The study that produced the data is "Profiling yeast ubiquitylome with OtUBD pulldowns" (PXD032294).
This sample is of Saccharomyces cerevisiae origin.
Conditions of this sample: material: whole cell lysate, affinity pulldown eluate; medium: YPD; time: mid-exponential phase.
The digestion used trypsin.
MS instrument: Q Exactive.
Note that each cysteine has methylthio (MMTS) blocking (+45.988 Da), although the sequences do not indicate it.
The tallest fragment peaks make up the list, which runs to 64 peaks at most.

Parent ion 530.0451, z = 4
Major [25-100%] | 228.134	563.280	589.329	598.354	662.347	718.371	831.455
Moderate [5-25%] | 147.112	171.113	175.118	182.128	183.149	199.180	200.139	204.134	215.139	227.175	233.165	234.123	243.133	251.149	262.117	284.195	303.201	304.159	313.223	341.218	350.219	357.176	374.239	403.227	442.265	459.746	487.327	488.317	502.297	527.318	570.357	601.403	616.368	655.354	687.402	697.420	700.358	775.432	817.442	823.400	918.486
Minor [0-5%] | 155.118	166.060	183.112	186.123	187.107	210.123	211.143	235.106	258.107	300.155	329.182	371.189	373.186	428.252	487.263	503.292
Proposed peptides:
1) KVAEVAVQNFITN(deam)DKVNVK (confidence 50%)
2) KVAEVAVQNFITNDKVN(deam)VK (confidence 25%)
3) something unlisted (confidence 25%)
The doubt is over which residue is modified.
Observed mass: 2116.151 Da
Ions assigned for the leading candidate: 147.112 is y1, 817.442 is y7, 918.486 is y8, 459.746 is y8^2, 428.252 is b4, 527.318 is b5, 598.354 is b6, 697.420 is b7, 442.265 is y4-NH3, 570.357 is y5-NH3, 211.143 is b2-NH3